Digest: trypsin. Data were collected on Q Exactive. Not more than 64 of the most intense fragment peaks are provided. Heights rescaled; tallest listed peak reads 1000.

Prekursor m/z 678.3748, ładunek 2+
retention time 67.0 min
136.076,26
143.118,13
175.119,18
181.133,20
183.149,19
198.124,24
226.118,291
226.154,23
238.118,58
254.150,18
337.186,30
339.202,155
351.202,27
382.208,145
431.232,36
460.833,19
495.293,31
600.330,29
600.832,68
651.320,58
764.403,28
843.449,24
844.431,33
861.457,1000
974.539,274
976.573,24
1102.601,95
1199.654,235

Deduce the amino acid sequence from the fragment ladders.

The precursor ion (m/z 678.3748, charge 2+) has a neutral mass of 1354.735 Da.

y series read C-terminus first; origin at water plus a proton (19.018):
y1 175.119: +156.101 = R
y? 651.320: +476.201 = an unassigned stretch
y? 764.403: +113.083 = L/I
y? 861.457: +97.054 = P
y? 974.539: +113.082 = L/I
y? 1102.601: +128.062 = Q
y? 1199.654: +97.053 = P
The gap from the last y ion to the whole peptide (MH+) is 156.09, which corresponds to V with the terminal +57.02

The b series goes from the N-terminus, and its starting value is a proton (1.007):
b2 254.150: +253.143 = a gap that fits P + R (order open)
b3 382.208: +128.058 = Q
b4 495.293: +113.085 = L/I

What the steps support is (+57.02)-VPQLPL[gap 476.201]R; they leave the rest open. Any L could be I.

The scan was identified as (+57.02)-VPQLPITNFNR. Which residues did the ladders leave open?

- TNFN: calculated 476.202, observed 476.201
Peptide mass: 1354.736 Da (calculated).

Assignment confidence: 0.90
Ions assigned: y1 (175.119) | int. PQ-CO (198.124) | int. PQ (226.118) | a2 (226.154) | b2 (254.150) | int. PQL (339.202) | b3 (382.208) | y7^2+ (431.232) | b4 (495.293) | y10^2+ (600.330) | y5 (651.320) | y6 (764.403) | y7-H2O (843.449) | y7-NH3 (844.431) | y7 (861.457) | y8 (974.539) | y9 (1102.601) | y10 (1199.654)